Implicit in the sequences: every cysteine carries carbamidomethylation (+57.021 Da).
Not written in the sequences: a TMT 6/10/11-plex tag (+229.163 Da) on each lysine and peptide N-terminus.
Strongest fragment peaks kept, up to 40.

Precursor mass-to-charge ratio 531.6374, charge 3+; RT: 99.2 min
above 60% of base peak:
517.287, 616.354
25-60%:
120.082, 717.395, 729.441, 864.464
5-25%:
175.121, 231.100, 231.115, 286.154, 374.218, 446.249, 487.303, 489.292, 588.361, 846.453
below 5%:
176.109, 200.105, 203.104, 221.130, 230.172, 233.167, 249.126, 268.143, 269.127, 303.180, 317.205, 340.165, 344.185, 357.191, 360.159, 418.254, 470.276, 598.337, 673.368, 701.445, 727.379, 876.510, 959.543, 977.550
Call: SEAVIFTELAQR
Probability correct: 99%
Formula: C68[13C]4H118N17[15N]O22 | Mass error: +8.2 ppm | Cleavages seen: 10 of 11 | Species: Desulfitobacterium hafniense | Observed mass: 1591.890 Da | Order not fixed by the main ion series: T7-E8
Peak annotations:
  616.354 b4
  517.287 b3
  120.082 F immonium
  729.441 b5
  717.395 y6
  864.464 y7
  487.303 y4
  446.249 b2
  374.218 y3
  588.361 a4
  175.121 y1
  489.292 a3
  846.453 y7-H2O
  286.154 y2-NH3
  231.115 internal FT-H2O
  231.100 internal TE
  303.180 y2
  357.191 y3-NH3
  876.510 b6
  959.543 b7-H2O
  221.130 internal FT-CO
  230.172 tag ion
  203.104 internal TE-CO
  701.445 a5
  200.105 internal AQ
  418.254 a2
  249.126 internal FT
  317.205 b1
  470.276 y4-NH3
  344.185 internal TEL

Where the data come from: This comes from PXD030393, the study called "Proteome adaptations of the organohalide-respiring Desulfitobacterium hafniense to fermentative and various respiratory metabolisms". Organism(s): Desulfitobacterium hafniense DCB-2. Recorded for this sample: strain: DCB-2; material: cells; extract: OFF-Gel peptide fraction; fraction: 02. Peptides were produced with trypsin as the protease. The mass spectrometer used was Orbitrap Fusion Lumos, with HCD as the fragmentation method.